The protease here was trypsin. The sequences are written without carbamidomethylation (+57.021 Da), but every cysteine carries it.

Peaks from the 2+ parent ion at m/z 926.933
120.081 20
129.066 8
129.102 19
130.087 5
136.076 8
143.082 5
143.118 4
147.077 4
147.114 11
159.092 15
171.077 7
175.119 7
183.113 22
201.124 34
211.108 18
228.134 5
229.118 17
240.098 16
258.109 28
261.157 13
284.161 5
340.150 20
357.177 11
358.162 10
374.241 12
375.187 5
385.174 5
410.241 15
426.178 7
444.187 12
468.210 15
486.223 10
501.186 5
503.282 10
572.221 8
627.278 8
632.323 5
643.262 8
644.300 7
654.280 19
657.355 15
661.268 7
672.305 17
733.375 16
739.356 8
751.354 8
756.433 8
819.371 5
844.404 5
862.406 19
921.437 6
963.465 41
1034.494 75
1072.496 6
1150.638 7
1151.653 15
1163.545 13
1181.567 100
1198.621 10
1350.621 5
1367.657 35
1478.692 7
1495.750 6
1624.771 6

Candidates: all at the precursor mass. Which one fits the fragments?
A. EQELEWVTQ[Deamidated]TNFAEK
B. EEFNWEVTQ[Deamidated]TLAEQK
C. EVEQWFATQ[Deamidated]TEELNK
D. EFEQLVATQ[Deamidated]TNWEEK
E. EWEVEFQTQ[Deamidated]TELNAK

C
Matches among the b and y ions: 3 for A, 2 for B, 17 for C, 3 for D and 2 for E.

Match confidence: very strong
Peak labels: Imm-F 120.081, y(1)-H2O 129.102, y(1)-NH3 130.087, y(1) 147.114, Imm-W 159.092, a(2) 201.124, b(2)-H2O 211.108, int LN 228.134, b(2) 229.118, int EQ-H2O 240.098, int EQ 258.109, y(2) 261.157, b(3)-H2O 340.150, int VEQ 357.177, b(3) 358.162, y(3) 374.241, int EQW-H2O 426.178, int EQW 444.187, b(4)-H2O 468.210, b(4) 486.223, y(4) 503.282, y(5) 632.323, b(5)-H2O 654.280, b(5) 672.305, y(6) 733.375, y(12)-H2O^2 739.356, b(6) 819.371, y(7)-H2O 844.404, y(7) 862.406, y(8) 963.465, y(9) 1034.494, y(10)-H2O 1163.545, y(10) 1181.567, y(11)-NH3 1350.621, y(11) 1367.657, y(12)-NH3 1478.692, y(13) 1624.771